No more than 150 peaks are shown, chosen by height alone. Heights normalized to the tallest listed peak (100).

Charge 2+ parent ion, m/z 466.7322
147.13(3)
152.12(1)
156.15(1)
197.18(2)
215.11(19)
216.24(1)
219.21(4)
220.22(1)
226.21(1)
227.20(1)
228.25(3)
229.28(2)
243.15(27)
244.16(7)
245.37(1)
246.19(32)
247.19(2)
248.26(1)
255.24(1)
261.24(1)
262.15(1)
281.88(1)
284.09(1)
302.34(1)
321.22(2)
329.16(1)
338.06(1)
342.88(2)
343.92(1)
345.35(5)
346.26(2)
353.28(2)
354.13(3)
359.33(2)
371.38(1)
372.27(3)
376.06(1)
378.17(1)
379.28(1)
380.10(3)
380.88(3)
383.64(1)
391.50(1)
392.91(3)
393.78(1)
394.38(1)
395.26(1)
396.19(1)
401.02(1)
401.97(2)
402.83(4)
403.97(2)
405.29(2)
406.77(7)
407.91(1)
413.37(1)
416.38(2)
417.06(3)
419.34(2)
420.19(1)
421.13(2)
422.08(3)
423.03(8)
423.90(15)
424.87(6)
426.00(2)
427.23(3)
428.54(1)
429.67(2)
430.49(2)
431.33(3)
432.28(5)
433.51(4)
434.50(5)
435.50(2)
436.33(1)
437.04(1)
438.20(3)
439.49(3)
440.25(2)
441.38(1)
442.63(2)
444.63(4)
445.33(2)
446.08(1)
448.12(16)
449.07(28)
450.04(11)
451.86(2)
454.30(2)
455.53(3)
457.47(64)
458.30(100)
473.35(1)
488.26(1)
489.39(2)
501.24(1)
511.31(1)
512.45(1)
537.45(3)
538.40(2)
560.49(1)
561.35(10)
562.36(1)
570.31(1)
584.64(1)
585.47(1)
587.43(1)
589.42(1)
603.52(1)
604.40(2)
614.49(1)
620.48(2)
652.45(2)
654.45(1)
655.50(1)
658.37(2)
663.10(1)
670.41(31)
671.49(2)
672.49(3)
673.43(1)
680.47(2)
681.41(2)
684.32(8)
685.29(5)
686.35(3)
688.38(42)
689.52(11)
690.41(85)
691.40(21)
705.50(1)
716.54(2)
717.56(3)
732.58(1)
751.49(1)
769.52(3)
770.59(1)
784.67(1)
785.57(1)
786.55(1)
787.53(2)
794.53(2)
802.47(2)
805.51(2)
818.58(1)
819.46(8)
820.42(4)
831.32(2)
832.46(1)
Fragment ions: 147.13: y1, 345.35: y3, 432.28: y4, 561.35: y5, 690.41: y6, 819.46: y7, 243.15: b2, 372.27: b3, 354.13: b3-H2O, 215.11: a2, 457.47: parent-H2O 2+, 562.36: y5 M+1, 691.40: y6 M+1, 820.42: y7 M+1
Proposed peptide: LEEQ(deam)STPK, 98%
Molecular formula: C39H65N9O17 | Precursor mass error: +0.0 ppm | Matched intensity: 33% | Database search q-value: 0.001

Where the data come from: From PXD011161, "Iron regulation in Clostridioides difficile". Source organism: Clostridioides difficile 050-P50-2011. Cells lysed by sonication in urea/thiourea/CHAPS buffer, acetone precipitation, SDS-PAGE with lanes cut into 10 slices, in-gel trypsin digestion; nanoLC (self-packed C18, 80 min acetic acid/acetonitrile gradient) on an Orbitrap Elite. Recorded for this sample: material: cells (cytoplasmic proteome); genotype: wild type; treatment: high iron; dose: 15 µM iron; time: exponential growth phase; medium: Clostridium difficile minimal medium (CDMM). Cleavage enzyme: trypsin. These are CID spectra acquired on LTQ Orbitrap Elite. Low-resolution MS/MS; allow 0.5 m/z on fragment masses.